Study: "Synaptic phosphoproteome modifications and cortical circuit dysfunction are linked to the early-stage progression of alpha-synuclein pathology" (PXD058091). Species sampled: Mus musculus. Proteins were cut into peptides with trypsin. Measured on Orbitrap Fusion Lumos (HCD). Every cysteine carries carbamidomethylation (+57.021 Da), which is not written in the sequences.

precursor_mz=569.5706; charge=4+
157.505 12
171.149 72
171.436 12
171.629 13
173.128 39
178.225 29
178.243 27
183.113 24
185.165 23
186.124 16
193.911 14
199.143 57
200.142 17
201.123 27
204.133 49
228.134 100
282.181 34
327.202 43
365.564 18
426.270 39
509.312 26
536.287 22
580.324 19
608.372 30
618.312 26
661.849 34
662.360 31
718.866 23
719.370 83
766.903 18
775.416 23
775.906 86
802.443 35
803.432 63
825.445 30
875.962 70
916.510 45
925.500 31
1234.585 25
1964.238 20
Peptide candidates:
* VQVVVTVLDYDKIGKN[Deamidated]DAIGK 90%
Mods: deamidation on N16; Error: +2.7 ppm; Explained intensity: 72%; Bond coverage: 13 of 20; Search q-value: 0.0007; Protein: Synaptotagmin-1 (Syt1, P46096); Measured neutral mass: 2274.253 Da; Order not shown by the fragments: V1-Q2, D11-K12, G14-K15, N16-I19, G20-K21
Matched peaks: 228.13: b2; 775.91: y14 2+; 719.37: y13 2+; 171.15: VV-CO internal; 875.96: y16 2+; 803.43: y8; 199.14: VV internal; 204.13: y2; 916.51: y9; 327.20: b3; 426.27: b4; 173.13: VT-CO internal; 661.85: y12 2+; 925.50: y17 2+; 608.37: b6-H2O; 825.45: y15 2+; 201.12: VT internal; 618.31: y6; 183.11: VT-H2O internal; 580.32: y11 2+; 766.90: y14-H2O 2+; 200.14: a2; 186.12: y2-H2O